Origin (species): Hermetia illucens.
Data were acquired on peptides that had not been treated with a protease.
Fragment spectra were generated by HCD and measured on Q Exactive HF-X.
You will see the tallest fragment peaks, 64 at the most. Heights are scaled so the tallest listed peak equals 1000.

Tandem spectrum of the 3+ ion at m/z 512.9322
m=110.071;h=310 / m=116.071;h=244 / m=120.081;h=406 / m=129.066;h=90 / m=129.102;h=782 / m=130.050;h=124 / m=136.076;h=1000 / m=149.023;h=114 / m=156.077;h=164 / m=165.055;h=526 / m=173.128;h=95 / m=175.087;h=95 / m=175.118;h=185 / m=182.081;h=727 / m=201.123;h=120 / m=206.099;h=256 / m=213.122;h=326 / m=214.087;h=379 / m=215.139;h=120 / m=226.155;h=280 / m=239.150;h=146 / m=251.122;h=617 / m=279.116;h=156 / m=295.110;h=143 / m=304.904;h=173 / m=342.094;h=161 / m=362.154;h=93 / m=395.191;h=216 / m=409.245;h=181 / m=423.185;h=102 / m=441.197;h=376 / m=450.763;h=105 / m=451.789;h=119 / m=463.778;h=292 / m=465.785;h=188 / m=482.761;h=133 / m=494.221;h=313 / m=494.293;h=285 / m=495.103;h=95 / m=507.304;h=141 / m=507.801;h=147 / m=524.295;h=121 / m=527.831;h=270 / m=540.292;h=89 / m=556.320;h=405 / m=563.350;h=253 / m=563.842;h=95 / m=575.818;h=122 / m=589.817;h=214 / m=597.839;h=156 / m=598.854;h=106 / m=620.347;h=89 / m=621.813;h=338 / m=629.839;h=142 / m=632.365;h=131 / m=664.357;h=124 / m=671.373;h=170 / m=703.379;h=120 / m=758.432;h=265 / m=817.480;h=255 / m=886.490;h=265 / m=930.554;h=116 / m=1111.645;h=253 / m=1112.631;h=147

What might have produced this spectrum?
MFM[+15.9949]PKQHRVAIY - confident

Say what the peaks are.
182.081 -> y1 +Y, 758.432 -> y6, 886.490 -> y7 +Q, 507.801 -> y8++ +K, 1111.645 -> y9 +P, 556.320 -> y9++, 629.839 -> y10++ +M[+15.9949], 703.379 -> y11++ +F, 279.116 -> b2 +MF, 621.813 -> b10++, 597.839 -> y10-CH4SO++, 671.373 -> y11-CH4SO++, 362.154 -> b3-CH4SO, 251.122 -> a2, 110.071 -> Imm-H, 120.081 -> Imm-F, 136.076 -> Imm-Y

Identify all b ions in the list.
b2 and b10.

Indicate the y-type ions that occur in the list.
y1, y6, y7, y8, y9, y10 and y11.

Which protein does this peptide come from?
Plectin/eS10 N-terminal domain-containing protein (HERILL_LOCUS12214, A0A7R8V050), residues 1 to 12.